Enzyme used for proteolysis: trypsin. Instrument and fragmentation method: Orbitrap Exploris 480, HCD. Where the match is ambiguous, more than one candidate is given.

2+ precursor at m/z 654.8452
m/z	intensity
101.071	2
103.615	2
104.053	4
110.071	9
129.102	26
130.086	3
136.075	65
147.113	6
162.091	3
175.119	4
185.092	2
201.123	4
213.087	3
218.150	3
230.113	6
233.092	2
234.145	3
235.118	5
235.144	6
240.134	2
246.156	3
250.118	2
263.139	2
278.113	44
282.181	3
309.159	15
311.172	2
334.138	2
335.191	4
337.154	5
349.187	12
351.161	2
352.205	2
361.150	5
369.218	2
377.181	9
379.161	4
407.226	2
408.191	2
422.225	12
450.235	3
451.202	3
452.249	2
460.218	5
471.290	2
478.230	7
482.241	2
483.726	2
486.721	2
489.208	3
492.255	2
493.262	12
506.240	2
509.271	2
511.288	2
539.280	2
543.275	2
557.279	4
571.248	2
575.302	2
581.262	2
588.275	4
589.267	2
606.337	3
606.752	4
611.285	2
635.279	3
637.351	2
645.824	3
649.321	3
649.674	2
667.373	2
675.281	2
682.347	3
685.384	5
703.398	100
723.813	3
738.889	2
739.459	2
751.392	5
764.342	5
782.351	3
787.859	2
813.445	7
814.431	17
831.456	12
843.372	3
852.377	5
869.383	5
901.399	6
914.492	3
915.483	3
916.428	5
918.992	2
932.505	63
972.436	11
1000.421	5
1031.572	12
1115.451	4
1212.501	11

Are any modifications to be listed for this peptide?
No modifications to list.

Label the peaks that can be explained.
- 101.071: immonium Q
- 129.102: y(1)-18
- 130.086: y(1)-17
- 136.075: immonium Y
- 147.113: y(1)
- 201.123: int VT
- 230.113: int TQ
- 234.145: y(2)
- 235.144: int YV-28
- 250.118: a(3)
- 263.139: int YV
- 278.113: b(3)
- 282.181: int PLA
- 335.191: y(3)
- 349.187: a(4)
- 352.205: y(7)(2+)
- 377.181: b(4)
- 407.226: y(8)-18(2+)
- 422.225: y(4)
- 450.235: a(5)
- 460.218: b(5)-18
- 478.230: b(5)
- 493.262: y(5)
- 588.275: b(6)-18
- 589.267: b(6)-17
- 685.384: y(7)-18
- 703.398: y(7)
- 813.445: y(8)-18
- 814.431: y(8)-17
- 831.456: y(8)
- 914.492: y(9)-18
- 915.483: y(9)-17
- 932.505: y(9)
- 1031.572: y(10)

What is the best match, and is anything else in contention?
GGYVTQPLASTSK [secure]